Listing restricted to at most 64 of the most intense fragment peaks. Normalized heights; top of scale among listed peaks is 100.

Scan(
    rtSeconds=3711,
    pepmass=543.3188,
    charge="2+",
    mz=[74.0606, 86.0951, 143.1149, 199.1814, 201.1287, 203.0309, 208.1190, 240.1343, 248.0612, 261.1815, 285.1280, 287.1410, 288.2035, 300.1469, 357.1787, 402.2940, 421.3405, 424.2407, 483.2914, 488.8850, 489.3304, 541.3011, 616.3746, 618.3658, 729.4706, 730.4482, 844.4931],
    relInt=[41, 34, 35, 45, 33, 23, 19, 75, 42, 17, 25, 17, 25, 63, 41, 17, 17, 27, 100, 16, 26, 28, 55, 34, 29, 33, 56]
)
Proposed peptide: GLADIQSLLR
P(correct): 0.80
Alternatives: none
Assignments: 288.20 y2, 616.37 y5, 729.47 y6, 844.49 y7, 357.18 b4, 86.10 L/I immonium

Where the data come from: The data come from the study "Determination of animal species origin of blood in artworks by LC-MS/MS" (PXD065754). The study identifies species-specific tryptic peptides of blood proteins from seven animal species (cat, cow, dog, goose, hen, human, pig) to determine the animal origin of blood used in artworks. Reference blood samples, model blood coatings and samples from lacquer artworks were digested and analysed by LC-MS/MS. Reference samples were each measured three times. The sample: extract: tryptic peptide digest. The digesting enzyme was trypsin. Instrument of acquisition: timsTOF HT.